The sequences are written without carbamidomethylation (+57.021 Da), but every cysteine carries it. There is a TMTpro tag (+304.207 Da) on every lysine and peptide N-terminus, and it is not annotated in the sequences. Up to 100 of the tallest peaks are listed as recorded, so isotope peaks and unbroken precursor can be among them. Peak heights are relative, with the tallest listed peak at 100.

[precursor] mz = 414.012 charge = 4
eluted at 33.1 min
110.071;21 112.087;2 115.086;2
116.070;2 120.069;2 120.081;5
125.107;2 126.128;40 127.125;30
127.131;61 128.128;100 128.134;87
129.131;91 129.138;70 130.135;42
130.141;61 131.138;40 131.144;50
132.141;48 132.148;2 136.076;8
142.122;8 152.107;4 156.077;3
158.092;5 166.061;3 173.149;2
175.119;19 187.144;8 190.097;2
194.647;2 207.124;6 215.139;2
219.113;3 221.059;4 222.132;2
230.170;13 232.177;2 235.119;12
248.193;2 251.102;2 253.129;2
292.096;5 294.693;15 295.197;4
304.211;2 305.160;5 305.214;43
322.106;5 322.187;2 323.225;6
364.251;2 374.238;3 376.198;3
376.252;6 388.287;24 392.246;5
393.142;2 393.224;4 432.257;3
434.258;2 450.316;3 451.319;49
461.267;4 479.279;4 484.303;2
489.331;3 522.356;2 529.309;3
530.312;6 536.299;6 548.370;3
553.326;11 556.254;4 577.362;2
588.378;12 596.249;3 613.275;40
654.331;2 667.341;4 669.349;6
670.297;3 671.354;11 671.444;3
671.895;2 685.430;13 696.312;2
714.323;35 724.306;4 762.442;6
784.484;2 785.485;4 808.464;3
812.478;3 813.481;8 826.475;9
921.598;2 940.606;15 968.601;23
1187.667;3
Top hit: SSGKPHK - very strong, 99%
Share of listed intensity explained: 70%
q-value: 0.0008
From protein: Tyrosine-protein kinase BAZ1B (Baz1b, Q9Z277)
Position in protein: 464-470
Measured neutral mass: 1652.019 Da
Peak identities:
- H immonium, 110.071
- tag reporter, 126.128
- tag reporter, 127.125
- tag reporter, 127.131
- tag reporter, 128.128
- tag reporter, 128.134
- tag reporter, 129.131
- tag reporter, 129.138
- tag reporter, 130.135
- tag reporter, 130.141
- tag reporter, 131.138
- tag reporter, 131.144
- tag reporter, 132.141
- tag reporter, 132.148
- y2^2, 294.693
- y2^2+i, 295.197
- tag ion, 305.214
- a1, 364.251
- b1, 392.246
- y1, 451.319
- b2-H2O, 461.267
- b2, 479.279
- b3, 536.299
- int. SGK, 577.362
- y2, 588.378
- y3, 685.430
- a4, 940.606
- b4, 968.601

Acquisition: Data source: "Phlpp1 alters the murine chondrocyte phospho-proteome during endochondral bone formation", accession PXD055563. Organism(s): Mus musculus. The peptides result from digestion with trypsin. Data were collected on Orbitrap Fusion Lumos.